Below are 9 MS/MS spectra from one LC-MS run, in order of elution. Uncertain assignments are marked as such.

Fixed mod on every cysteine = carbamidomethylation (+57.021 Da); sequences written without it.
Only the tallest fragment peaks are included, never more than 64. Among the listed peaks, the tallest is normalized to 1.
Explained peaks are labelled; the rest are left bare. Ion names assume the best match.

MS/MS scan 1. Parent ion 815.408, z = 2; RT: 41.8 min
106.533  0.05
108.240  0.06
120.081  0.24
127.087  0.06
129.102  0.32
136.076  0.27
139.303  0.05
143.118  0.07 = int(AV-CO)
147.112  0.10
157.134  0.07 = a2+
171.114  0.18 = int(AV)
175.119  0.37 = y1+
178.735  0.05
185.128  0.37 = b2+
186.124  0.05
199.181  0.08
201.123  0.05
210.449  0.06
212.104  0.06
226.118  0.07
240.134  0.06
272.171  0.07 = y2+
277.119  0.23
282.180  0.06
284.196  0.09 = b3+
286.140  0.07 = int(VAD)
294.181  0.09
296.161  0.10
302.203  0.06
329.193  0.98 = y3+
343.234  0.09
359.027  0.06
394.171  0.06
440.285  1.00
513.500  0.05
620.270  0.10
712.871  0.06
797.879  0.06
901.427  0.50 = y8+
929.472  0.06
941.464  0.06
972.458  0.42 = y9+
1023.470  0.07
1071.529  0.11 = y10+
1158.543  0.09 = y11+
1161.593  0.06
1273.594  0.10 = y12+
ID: LAVADSVAPTCVDGPR via the M+2 peak, probability 0.99
Modified residues: only the fixed ones
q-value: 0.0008
Species: Phaeodactylum tricornutum
Residues whose order the peaks leave open: L1-A2, P9-D13

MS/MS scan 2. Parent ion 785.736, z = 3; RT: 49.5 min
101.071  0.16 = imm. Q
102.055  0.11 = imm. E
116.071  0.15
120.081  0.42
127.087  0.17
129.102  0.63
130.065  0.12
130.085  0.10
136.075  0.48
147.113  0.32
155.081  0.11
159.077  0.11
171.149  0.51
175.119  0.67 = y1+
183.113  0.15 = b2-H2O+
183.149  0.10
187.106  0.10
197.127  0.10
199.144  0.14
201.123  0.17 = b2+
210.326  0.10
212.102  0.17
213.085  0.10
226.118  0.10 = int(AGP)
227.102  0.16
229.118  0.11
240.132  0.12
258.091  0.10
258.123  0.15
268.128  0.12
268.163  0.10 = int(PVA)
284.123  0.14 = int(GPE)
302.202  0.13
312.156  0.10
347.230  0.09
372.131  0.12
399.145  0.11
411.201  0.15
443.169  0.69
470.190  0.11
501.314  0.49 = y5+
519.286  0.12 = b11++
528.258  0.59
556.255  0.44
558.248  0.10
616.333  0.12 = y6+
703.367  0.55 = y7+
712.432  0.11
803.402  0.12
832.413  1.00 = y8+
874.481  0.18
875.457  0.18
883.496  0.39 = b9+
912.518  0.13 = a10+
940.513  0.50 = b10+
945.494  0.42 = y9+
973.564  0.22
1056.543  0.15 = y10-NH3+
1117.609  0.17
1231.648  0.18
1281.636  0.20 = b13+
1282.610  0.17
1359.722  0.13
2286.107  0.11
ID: ISSRPVATAGPEDQLESDAALAR via the M+1 peak, probability 0.98
Modified residues: none
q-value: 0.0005
Species: Phaeodactylum tricornutum
Residues whose order the peaks leave open: I1-S2, S3-A9, E12-D13, A19-A22

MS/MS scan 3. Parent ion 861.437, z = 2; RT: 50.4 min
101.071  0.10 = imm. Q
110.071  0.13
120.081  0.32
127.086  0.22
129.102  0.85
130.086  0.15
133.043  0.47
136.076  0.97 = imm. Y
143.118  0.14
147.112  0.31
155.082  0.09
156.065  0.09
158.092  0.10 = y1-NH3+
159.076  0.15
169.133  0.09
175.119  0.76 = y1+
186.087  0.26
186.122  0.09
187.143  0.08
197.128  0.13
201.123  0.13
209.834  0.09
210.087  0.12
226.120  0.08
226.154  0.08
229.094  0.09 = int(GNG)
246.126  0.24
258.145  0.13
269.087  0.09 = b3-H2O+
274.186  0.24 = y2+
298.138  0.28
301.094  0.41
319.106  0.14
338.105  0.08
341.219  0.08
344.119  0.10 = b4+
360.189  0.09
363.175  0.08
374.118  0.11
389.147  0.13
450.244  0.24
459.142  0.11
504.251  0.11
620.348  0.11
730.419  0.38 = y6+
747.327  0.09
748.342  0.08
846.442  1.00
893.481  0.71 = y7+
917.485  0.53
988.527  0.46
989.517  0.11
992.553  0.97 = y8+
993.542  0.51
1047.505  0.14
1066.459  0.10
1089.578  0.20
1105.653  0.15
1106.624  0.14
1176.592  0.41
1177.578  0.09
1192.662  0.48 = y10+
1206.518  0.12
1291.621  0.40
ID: DGNGGQSIVYTQNLVR via the M+1 peak, probability 0.99
Modified residues: none
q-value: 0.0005
Species: Phaeodactylum tricornutum
Residues whose order the peaks leave open: D1-G4, G5-Q6, S7-I8, T11-L14

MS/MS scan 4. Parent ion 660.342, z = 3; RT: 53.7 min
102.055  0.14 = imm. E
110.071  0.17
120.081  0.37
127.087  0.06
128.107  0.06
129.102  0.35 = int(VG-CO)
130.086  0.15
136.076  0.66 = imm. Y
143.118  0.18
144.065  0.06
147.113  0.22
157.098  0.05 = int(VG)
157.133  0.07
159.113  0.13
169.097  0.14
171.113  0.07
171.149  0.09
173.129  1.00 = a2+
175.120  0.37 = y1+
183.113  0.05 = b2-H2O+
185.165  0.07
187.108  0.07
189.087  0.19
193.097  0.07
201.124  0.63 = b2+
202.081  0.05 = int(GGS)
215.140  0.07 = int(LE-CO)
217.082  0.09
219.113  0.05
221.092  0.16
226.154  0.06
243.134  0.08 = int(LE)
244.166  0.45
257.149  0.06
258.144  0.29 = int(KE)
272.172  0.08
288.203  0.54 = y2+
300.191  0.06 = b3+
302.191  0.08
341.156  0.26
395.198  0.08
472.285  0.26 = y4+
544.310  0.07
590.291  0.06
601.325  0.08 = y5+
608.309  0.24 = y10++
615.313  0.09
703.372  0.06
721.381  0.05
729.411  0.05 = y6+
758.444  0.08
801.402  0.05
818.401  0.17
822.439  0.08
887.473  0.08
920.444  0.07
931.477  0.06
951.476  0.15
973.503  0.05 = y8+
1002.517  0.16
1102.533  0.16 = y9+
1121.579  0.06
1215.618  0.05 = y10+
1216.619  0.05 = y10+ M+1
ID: SIVVGGSYLEEDKEPSIR via the M+1 peak, probability 0.99
Modified residues: none
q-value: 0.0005
Species: Phaeodactylum tricornutum
Residues whose order the peaks leave open: S1-I2, V4-Y8, E11-D12, P15-S16

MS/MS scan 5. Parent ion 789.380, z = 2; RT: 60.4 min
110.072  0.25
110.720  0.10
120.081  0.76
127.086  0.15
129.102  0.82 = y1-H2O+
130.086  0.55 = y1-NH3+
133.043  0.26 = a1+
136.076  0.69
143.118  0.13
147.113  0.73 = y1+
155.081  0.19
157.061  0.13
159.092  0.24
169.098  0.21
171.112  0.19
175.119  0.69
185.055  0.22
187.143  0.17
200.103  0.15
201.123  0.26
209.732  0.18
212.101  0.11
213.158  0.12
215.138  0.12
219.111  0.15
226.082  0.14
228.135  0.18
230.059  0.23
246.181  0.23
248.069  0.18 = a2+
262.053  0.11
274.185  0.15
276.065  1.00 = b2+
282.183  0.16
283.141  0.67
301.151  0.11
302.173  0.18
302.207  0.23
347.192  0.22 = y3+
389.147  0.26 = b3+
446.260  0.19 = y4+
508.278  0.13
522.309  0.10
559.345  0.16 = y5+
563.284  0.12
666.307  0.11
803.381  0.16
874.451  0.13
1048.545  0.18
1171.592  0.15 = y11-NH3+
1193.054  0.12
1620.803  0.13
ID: CDLSNAEEVLVAEK via the M+1 peak, probability 0.90
Modified residues: only the fixed ones
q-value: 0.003
Species: Phaeodactylum tricornutum
Residues whose order the peaks leave open: C1-D2, S4-V9, A12-E13

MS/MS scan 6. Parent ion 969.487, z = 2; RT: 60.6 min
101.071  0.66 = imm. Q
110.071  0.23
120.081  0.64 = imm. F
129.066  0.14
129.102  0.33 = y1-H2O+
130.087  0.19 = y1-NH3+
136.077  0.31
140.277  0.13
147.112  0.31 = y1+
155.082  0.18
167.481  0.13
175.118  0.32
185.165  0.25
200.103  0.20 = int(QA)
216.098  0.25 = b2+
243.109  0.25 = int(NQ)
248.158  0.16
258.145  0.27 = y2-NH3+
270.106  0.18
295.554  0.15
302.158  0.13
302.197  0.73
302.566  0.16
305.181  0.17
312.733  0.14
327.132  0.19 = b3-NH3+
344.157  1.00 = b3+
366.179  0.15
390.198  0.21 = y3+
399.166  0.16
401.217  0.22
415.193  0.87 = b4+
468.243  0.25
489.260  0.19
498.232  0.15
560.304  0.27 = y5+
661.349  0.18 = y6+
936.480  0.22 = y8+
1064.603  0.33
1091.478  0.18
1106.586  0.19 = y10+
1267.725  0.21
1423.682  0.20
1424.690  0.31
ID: TNQAVTSEGLFQTAVDQK via the M+1 peak, probability 0.99
Modified residues: none
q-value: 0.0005
Species: Phaeodactylum tricornutum
Residues whose order the peaks leave open: T1-N2, V5-E8, G9-L10, F11-Q12, A14-V15, D16-Q17

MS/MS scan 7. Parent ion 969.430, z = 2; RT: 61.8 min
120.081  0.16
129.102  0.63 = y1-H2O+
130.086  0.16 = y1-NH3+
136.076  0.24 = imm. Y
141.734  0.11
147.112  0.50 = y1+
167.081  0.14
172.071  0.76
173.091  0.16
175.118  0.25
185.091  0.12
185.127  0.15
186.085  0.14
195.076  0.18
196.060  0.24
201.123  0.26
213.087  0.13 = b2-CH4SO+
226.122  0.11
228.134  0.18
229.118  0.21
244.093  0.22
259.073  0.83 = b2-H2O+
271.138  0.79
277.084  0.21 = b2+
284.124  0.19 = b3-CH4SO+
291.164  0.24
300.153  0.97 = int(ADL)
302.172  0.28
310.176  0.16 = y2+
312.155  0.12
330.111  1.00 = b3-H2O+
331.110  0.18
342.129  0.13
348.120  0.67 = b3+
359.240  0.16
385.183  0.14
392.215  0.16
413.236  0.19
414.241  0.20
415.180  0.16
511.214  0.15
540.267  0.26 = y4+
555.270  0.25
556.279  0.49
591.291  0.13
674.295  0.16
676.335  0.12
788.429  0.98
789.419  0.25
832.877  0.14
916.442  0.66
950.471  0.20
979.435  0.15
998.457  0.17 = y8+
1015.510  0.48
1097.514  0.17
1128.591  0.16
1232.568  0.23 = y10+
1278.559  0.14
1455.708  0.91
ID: EM[Oxidation]ALNEYADLTETEYK via the M+2 peak, probability 0.85 or EM[Oxidation]ALN[Deamidated]EYADLTETEYK via the M+1 peak, probability 0.05
Either deamidation, or the instrument picked a heavier isotope.
Modified residues: oxidation on M2
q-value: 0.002
Species: Phaeodactylum tricornutum
Residues whose order the peaks leave open: E1-M2, L4-E6, Y7-A8, D9-E12, T13-E14

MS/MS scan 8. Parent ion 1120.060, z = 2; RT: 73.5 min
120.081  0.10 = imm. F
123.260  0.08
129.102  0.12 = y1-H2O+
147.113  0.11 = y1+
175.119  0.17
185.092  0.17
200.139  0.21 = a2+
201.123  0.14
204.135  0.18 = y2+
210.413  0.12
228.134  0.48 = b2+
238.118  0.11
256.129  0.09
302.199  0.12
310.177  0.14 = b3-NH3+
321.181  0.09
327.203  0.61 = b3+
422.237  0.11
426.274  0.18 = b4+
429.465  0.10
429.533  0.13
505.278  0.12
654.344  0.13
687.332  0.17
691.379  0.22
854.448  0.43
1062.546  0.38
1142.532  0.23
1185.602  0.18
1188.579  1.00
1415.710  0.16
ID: QVVVVSSM[Oxidation]GGTDPSNFLNSVGK via the M+1 peak, probability 0.90
Modified residues: oxidation on M8
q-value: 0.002
Species: Phaeodactylum tricornutum
Residues whose order the peaks leave open: Q1-V2, V5-V20

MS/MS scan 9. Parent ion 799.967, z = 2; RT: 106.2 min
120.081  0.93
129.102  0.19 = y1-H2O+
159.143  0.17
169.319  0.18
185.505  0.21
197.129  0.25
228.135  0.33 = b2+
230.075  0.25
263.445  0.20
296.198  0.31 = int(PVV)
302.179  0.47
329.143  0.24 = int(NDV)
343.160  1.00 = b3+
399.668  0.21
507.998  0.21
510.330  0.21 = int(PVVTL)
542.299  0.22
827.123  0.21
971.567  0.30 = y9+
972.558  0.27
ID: LNDVLAPVVTLVTDK via the M+2 peak, probability 0.60 or other, probability 0.40

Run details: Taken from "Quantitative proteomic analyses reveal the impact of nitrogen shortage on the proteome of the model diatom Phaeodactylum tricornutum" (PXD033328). The sample analysed here came from Phaeodactylum tricornutum. Experimental condition: strain: Pt1 CCMP2561; material: cells; time: 7 days. Digested with trypsin. Acquisition: HCD on Q Exactive HF.